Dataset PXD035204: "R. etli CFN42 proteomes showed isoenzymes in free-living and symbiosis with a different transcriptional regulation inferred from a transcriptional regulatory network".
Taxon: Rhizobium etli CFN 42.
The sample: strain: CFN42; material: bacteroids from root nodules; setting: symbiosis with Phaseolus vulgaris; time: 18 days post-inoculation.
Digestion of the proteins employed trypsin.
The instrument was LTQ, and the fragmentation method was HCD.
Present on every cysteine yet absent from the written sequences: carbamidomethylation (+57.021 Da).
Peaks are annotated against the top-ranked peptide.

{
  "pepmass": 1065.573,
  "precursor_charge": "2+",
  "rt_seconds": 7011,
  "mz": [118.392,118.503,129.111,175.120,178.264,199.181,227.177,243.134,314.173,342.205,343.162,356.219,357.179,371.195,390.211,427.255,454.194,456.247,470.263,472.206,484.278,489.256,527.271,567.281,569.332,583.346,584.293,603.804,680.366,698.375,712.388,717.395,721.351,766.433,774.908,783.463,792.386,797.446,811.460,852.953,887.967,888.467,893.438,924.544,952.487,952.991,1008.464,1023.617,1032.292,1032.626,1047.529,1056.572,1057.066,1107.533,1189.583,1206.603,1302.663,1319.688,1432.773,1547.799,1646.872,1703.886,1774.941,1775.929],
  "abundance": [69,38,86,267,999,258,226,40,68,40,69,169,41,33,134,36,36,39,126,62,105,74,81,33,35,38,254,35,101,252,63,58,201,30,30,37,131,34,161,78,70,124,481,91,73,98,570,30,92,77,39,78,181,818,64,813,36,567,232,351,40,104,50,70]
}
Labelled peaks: 1107.533 (y10), 1206.603 (y11), 1008.464 (y9), 1319.688 (y12), 893.438 (y8), 1547.799 (y14), 175.120 (y1), 199.181 (a2), 584.293 (y5), 698.375 (b7), 1432.773 (y13), 227.177 (b2), 721.351 (y6), 1057.066 (precursor-NH3 2+), 356.219 (b3), 811.460 (b8), 390.211 (y3), 792.386 (y7), 888.467 (y17 2+ isotope), 484.278 (b5), 1703.886 (y16), 680.366 (b7-H2O), 952.991 (y18 2+ isotope), 924.544 (b9), 527.271 (y4), 1056.572 (precursor-H2O 2+), 952.487 (y18 2+), 1775.929 (y17 isotope), 887.967 (y17 2+), 343.162 (internal AGVD), 314.173 (internal IEA), 1189.583 (y11-NH3), 1774.941 (y17), 357.179 (internal EAGV), 342.205 (internal DLL), 243.134 (internal IE), 1646.872 (y15), 583.346 (b6), 783.463 (a8), 427.255 (b4), 1302.663 (y12-NH3), 603.804 (y11 2+), 371.195 (internal IEAG), 1023.617 (b10)
Ranked matches:
  LIEAGVDLLVVDTAHGHSQR (99%)
Elemental formula: C92H152N28O30
Bonds covered: 17 of 19
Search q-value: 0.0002
Organism: Rhizobium etli
Measured neutral mass: 2129.131 Da